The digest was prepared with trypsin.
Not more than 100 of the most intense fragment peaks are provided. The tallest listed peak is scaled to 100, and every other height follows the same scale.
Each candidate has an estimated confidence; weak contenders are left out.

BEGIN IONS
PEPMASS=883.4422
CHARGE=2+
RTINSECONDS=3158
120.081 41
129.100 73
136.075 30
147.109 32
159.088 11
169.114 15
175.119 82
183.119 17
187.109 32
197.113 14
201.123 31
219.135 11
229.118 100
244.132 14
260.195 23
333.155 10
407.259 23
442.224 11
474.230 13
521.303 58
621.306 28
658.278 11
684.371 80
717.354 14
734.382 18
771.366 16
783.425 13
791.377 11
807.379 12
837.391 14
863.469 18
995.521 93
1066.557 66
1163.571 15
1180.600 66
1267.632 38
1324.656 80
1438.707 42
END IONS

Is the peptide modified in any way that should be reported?
Negative.

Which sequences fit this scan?
IDVNGSNADPVYNFLK (0.98)

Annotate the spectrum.
y2+	260.195
y3+	407.259
y4+	521.303
y5+	684.371
y6+	783.425
y8+	995.521
y9+	1066.557
y10+	1180.600
y11+	1267.632
y12+	1324.656
y13+	1438.707
b2+	229.118
b4+	442.224
b8+	771.366
y7-NH3+	863.469
y10-NH3+	1163.571
a2+	201.123
internal PVYNF	621.306
internal PVYNFL	734.382
imm. F	120.081
imm. Y	136.075

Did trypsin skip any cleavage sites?
No site was missed.

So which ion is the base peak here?
The peak at m/z 229.118 is the ion b2+, which here means the first 2 residues (ID), charge 1+.

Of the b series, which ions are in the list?
b2, b4 and b8.

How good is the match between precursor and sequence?
The deviation from the calculated m/z of 883.4414 is +0.9 ppm.